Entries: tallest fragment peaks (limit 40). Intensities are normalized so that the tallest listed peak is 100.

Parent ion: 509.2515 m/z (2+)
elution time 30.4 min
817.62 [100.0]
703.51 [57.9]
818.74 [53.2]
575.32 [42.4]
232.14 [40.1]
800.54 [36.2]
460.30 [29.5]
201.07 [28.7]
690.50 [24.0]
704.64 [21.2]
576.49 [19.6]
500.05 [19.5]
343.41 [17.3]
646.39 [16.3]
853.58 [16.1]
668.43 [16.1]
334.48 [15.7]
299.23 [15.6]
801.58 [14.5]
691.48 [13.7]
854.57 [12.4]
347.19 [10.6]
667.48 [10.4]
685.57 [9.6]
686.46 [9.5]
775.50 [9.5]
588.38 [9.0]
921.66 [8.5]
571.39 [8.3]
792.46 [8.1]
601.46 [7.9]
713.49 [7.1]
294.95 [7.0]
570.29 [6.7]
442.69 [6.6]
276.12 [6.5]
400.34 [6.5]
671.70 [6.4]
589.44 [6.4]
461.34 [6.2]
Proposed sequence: SLNGADLDGR (99%)
Mods: none
Molecular formula: C40H68N14O17
Calculated monoisotopic mass: 1016.4887 Da
Bonds covered: 7 of 9
Precursor neutral mass: 1016.488 Da
Termini: one end was not made by the enzyme
Order not fixed by the main ion series: S1-L2, G9-R10
Fragment assignments: y8 (817.62), y7 (703.51), y8 isotope (818.74), y5 (575.32), y2 (232.14), y4 (460.30), b2 (201.07), y7 isotope (704.64), y5 isotope (576.49), y6 (646.39), y3 (347.19), y8-18^2 (400.34), y4 isotope (461.34)

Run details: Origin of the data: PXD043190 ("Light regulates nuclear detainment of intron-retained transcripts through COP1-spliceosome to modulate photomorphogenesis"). Material from Arabidopsis thaliana was analysed. Digestion enzyme: trypsin. The spectra come from Orbitrap Fusion, and fragmentation was by HCD. Fragment m/z values are accurate only to about 0.5.